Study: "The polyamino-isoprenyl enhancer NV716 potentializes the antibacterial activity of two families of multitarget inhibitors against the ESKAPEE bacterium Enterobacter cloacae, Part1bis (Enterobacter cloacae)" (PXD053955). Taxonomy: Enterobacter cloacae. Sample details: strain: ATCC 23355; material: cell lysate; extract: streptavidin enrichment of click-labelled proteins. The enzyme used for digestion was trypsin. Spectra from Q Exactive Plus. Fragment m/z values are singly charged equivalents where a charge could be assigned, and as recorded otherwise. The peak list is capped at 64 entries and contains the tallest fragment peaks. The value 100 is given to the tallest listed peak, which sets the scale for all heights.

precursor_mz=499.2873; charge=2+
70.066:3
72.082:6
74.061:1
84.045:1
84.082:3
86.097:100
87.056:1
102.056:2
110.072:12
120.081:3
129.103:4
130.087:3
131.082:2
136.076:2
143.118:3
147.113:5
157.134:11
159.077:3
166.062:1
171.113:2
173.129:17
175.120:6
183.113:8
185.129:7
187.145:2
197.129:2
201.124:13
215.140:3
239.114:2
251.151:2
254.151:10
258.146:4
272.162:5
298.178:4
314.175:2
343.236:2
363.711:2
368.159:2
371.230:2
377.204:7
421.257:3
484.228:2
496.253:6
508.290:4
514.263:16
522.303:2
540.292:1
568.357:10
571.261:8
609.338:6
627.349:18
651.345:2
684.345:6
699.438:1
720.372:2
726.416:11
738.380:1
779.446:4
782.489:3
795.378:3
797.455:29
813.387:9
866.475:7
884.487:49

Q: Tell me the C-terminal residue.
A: Residue: lysine (K).

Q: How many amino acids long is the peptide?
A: Number of residues: 9.

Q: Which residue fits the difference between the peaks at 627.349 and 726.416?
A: The difference is 99.067, which corresponds to valine (V), residue mass 99.068.

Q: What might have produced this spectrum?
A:
1. ISAVIHTEK, 99%

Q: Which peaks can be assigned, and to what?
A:
72.08 immonium V
74.06 immonium T
84.05 immonium E-H2O
84.08 immonium K-NH3
86.10 immonium L/I
102.06 immonium E
110.07 immonium H
129.10 y1-H2O
130.09 y1-NH3
131.08 int. SA-CO
143.12 int. AV-CO
147.11 y1
159.08 int. SA
171.11 int. AV
173.13 a2
183.11 b2-H2O
201.12 b2
239.11 int. HT
251.15 int. IH
254.15 b3-H2O
258.15 y2-H2O
272.16 b3
314.18 y5++
343.24 a4
363.71 y6++
368.16 int. HTE
371.23 b4
377.20 y3
421.26 int. AVIH
496.25 y4-H2O
514.26 y4
609.34 y5-H2O
627.35 y5
726.42 y6
779.45 y7-H2O
797.46 y7
866.48 y8-H2O
884.49 y8

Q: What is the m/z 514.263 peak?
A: m/z: 514.263 | Ion: y4 | Description: the last 4 residues (HTEK), charge 1+

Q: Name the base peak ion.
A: Peak at m/z 86.097, assigned immonium L/I: the immonium ion of leucine or isoleucine.